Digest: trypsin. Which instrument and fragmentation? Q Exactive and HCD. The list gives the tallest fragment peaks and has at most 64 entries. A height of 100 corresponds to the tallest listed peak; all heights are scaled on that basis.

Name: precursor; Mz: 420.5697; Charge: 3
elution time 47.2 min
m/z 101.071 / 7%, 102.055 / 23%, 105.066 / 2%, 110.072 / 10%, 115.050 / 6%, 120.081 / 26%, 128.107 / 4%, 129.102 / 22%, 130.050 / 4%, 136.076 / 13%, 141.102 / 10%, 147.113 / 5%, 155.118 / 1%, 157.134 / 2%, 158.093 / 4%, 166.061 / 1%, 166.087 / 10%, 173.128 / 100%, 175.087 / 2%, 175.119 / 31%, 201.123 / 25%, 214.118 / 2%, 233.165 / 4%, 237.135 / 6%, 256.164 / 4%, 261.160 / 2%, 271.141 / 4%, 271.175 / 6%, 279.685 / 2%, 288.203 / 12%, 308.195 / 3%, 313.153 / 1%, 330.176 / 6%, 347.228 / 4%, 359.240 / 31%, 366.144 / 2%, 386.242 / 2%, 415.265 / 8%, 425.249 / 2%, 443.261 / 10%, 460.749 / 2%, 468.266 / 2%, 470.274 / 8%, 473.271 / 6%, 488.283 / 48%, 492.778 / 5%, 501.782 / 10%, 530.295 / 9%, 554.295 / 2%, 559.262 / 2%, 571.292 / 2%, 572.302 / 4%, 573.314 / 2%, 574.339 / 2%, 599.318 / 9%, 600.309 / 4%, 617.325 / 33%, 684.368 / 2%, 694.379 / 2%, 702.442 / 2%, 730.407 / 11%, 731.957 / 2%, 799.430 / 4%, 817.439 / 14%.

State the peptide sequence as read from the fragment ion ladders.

With a charge of 3+, the precursor at m/z 420.5697 amounts to 1258.687 Da as a neutral molecule.

y ions in order from the C-terminus, measured from water plus a proton (19.018):
y1 175.119: +156.101 = R
y2 288.203: +113.084 = L/I
y3 359.240: +71.037 = A
y4 488.283: +129.043 = E
y5 617.325: +129.042 = E
y6 730.407: +113.082 = L/I
y7 817.439: +87.032 = S
MH+ minus the last y ion: 442.26 = unidentified residues

The b ions, taken from the N-terminus, build up from a proton (1.007):
b2 201.123: +200.116 = a gap that may be L/I + S, or T + V (this step gives no order)
b? 443.261: +242.138 = a gap that may be E + L/I, or K + N (this step gives no order)
b? 530.295: +87.034 = S

The steps fix [200.116 Da][242.138 Da]SLEEALR, where a mass stands for residues that they leave open. Mass does not tell L from I, so L stands for either.

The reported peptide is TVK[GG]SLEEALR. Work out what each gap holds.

TV accounts for the 200.116 gap (calc. 200.116).
K[GG] accounts for the 242.138 gap (calc. 242.138).
Whole peptide: calculated 1258.688 Da, measured 1258.687.

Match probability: 0.99
Identified fragments:
173.128  a2+
488.283  y4+
617.325  y5+
359.240  y3+
175.119  y1+
201.123  b2+
102.055  immonium E
817.439  y7+
288.203  y2+
730.407  y6+
443.261  b3+
599.318  y5-H2O+
530.295  b4+
470.274  y4-H2O+
415.265  a3+
330.176  internal K[GG]S
271.175  y2-NH3+
572.302  internal K[GG]SLE
799.430  y7-H2O+
158.093  y1-NH3+
425.249  b3-H2O+